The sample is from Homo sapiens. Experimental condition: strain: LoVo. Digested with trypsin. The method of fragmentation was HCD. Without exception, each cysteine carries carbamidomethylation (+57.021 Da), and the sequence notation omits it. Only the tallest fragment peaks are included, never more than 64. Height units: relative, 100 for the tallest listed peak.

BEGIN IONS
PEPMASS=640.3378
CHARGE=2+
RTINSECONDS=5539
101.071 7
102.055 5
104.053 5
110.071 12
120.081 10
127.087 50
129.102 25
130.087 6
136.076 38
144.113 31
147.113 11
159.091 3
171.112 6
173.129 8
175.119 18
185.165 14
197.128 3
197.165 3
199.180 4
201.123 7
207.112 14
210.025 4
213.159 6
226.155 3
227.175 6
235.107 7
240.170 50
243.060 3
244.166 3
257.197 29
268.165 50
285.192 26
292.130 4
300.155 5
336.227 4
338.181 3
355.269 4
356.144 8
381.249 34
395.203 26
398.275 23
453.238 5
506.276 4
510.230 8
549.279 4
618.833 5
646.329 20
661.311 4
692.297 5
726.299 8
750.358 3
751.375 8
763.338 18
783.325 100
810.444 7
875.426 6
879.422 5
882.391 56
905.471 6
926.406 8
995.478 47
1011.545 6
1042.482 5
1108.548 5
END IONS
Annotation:
  175.12 y1+ +R
  395.20 y3+ +YG
  510.23 y4+ +D
  726.30 y6+ +SE
  783.33 y7+ +G
  882.39 y8+ +V
  995.48 y9+ +L
  285.19 b2+ +(+43.01)-KL
  398.28 b3+ +L
  268.17 b2-NH3+
  381.25 b3-NH3+
  144.11 a1+
  257.20 a2+
  185.17 int(LV-CO)
  199.18 int(LL-CO)
  213.16 int(LV)
  227.18 int(LL)
  102.06 E immonium
  136.08 Y immonium
Likeliest peptide: (+43.01)-KLLVGSEDYGR (prob. 98%)
Modified residues: carbamylation on the N-terminus
Calculated mass: 1278.6568 Da
Mass error: +3.3 ppm
Matched intensity: 57%
Neutral mass: 1278.661 Da